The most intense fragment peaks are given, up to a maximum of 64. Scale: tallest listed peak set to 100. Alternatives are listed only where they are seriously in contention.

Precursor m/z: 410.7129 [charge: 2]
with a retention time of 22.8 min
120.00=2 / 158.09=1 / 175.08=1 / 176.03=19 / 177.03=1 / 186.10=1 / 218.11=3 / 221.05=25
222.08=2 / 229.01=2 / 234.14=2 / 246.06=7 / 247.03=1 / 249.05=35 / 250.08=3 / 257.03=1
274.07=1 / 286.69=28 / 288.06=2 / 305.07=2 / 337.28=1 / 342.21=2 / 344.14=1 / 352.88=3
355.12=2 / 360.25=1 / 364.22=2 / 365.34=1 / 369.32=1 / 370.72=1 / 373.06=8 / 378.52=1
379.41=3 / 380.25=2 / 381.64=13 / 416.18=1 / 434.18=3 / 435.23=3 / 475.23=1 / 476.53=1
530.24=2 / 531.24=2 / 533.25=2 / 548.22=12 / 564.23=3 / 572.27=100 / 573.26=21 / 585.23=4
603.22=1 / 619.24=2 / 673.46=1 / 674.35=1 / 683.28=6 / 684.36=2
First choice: FTPQEAK (prob. 95%)
Modified residues: none | Chemical formula: C37H57N9O12 | Monoisotopic mass: 819.4127 Da | Error: -1.7 ppm | Matched intensity: 62% | Bonds covered: 2 of 6 | Protein's organism: Mesomycoplasma hyopneumoniae | Neutral mass: 819.411 Da
Labelled peaks:
572.27 y5
249.05 b2
286.69 y5++
221.05 a2
573.26 y5 M+1
585.23 b5-H2O
218.11 y2

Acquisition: The study covers Mesomycoplasma hyopneumoniae 232 and Mycoplasma feriruminatoris. Sample details: strain: 232; material: cells; medium: Hayflick medium without glucose with 0.5% sodium pyruvate; time: 48 h growth. Proteolysis was carried out with trypsin. Measured on LTQ Orbitrap Velos (CID). Low-resolution MS/MS; allow 0.5 m/z on fragment masses.